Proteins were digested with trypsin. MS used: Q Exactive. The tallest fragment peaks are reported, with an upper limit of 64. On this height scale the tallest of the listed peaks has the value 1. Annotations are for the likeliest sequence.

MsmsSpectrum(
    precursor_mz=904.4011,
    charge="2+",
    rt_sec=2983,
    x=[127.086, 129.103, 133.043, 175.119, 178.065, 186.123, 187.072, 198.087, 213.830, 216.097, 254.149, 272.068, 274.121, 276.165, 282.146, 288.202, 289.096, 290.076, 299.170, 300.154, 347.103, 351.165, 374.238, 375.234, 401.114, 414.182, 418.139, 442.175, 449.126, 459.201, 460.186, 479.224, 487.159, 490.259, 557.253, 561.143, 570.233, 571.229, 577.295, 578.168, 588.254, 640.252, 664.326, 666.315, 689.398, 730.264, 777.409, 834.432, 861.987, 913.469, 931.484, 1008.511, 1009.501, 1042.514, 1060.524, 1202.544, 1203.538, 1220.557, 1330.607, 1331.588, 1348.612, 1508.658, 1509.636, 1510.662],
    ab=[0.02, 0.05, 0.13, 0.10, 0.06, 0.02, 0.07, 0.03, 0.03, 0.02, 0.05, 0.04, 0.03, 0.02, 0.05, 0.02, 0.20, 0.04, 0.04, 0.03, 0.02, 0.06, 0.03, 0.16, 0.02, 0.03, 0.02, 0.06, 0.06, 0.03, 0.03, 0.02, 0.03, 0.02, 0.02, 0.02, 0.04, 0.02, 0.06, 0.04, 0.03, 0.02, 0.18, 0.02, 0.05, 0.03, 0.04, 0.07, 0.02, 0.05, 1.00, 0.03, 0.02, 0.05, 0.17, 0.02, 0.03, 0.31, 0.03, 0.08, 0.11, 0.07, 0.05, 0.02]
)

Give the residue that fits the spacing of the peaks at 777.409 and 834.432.
Taking the difference yields 57.023, in agreement with glycine (G), residue mass 57.021.

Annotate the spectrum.
- imm. C(cam), 133.04
- y1, 175.12
- b2, 187.07
- int(IC(cam)), 274.12
- b3-H2O, 282.15
- y2, 288.20
- int(C(cam)Q), 289.10
- b3, 300.15
- y3, 375.23
- int(QC(cam)E), 418.14
- b4-H2O, 442.18
- int(C(cam)QC(cam)), 449.13
- int(GIC(cam)Q), 459.20
- b4, 460.19
- y4, 490.26
- int(PGLSSD), 557.25
- b5-H2O, 570.23
- y5, 577.30
- int(C(cam)QC(cam)E), 578.17
- y6, 664.33
- b6-H2O, 730.26
- y7, 777.41
- y8, 834.43
- y9-H2O, 913.47
- y9, 931.48
- y10-H2O, 1042.51
- y10, 1060.52
- y11-H2O, 1202.54
- y11-NH3, 1203.54
- y11, 1220.56
- y12-H2O, 1330.61
- y12-NH3, 1331.59
- y12, 1348.61
- y13, 1508.66

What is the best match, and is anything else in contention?
EGIC(cam)QC(cam)EPGLSSDSLR (0.99)

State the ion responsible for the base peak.
m/z 931.484 is due to y9, that is, the last 9 residues (PGLSSDSLR), charge 1+.

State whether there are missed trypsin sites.
The peptide contains none.

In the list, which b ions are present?
b2, b3 and b4.